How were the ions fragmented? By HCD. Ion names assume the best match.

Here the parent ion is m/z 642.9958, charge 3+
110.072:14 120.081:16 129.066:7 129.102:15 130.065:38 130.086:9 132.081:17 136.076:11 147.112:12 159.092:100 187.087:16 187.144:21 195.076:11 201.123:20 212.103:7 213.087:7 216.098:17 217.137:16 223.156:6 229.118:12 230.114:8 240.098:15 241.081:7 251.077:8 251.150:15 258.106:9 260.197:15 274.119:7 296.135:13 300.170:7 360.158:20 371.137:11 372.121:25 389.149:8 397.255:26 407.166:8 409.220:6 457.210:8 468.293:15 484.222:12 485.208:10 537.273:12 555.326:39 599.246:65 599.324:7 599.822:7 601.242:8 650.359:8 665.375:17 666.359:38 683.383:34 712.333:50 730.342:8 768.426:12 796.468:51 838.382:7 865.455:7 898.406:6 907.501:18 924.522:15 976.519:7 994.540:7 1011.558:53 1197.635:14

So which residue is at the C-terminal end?
Lysine (K).

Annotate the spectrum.
110.072 -> imm(H) | 129.102 -> y1-H2O | 130.086 -> y1-NH3 | 147.112 -> y1 | 159.092 -> imm(W) | 201.123 -> int(ID-CO) | 216.098 -> int(SQ) | 223.156 -> int(HL-CO) | 229.118 -> int(ID) | 230.114 -> a2 | 240.098 -> b2-H2O | 241.081 -> b2-NH3 | 251.150 -> int(HL) | 258.106 -> b2 | 260.197 -> y2 | 274.119 -> int(WS) | 296.135 -> int(SAH) | 300.170 -> int(IW) | 360.158 -> int(MID) | 371.137 -> b3-H2O | 372.121 -> b3-NH3 | 389.149 -> b3 | 397.255 -> y3 | 409.220 -> int(SAHL) | 468.293 -> y4 | 484.222 -> b4-H2O | 485.208 -> b4-NH3 | 555.326 -> y5 | 599.246 -> b5-H2O | 599.324 -> y10++ | 599.822 -> y10++ M+1 | 665.375 -> y6-H2O | 666.359 -> y6-NH3 | 683.383 -> y6 | 712.333 -> b6-H2O | 730.342 -> b6 | 796.468 -> y7 | 898.406 -> b7-H2O | 907.501 -> y8-NH3 | 924.522 -> y8 | 994.540 -> y9-NH3 | 1011.558 -> y9 | 1197.635 -> y10

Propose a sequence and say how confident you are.
QEMIDIWSQLQSAHLK
Reliability: confident, 99%

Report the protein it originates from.
N-acetyllactosaminide beta-1,3-N-acetylglucosaminyltransferase 2 (B3GNT2, Q9NY97), residues 381 to 396.

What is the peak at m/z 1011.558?
The ion y9 gives the peak at m/z 1011.558; it corresponds to the last 9 residues (SQLQSAHLK), charge 1+.